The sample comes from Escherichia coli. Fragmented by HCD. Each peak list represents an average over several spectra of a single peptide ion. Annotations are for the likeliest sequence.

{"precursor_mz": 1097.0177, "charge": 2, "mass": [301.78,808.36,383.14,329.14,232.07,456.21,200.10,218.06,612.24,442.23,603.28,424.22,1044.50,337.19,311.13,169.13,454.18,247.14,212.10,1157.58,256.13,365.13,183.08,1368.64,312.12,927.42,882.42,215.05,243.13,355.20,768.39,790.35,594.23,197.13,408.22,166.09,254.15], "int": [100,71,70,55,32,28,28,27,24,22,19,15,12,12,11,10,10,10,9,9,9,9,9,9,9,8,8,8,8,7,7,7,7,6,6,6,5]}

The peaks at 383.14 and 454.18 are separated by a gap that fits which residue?
The residue matching the gap of 71.04 is alanine (A), residue mass 71.04.

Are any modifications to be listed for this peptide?
Yes, this peptide carries carbamidomethylation on C19.

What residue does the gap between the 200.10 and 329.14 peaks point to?
The observed gap, 129.04, agrees with the residue mass of glutamate (E), 129.04.

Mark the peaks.
mz,ion
166.09,y1 +F
383.14,y3 +C[+57.0215]G
454.18,y4 +A
612.24,y6 +GT
808.36,y8 +PV
200.10,b2 +QA
329.14,b3 +E
442.23,b4 +L
768.39,b8
1044.50,b10 +EF
1157.58,b11 +I
365.13,y3-18
594.23,y6-18
790.35,y8-18
183.08,b2-17
311.13,b3-18
312.12,b3-17
424.22,b4-18
1368.64,b13-17
169.13,int. PV-28
197.13,int. PV
212.10,int. NP
218.06,int. C[+57.0215]G
232.07,int. AC[+57.0215]
243.13,int. EL
254.15,int. PVG
256.13,int. PAS
355.20,int. PVGT
456.21,int. PASAE
603.28,int. PASAEF

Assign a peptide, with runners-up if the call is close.
QAELPASAEFINNPVGTAC[+57.0215]GF
Confidence in the match: 0.99

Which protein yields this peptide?
NMN amidohydrolase-like protein YfaY (yfaY, P77808), residues 118 to 138.

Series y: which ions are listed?
y1, y3, y4, y6 and y8.

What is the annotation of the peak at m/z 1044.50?
The ion observed at m/z 1044.50 is b10. It represents the first 10 residues (QAELPASAEF), charge 1+.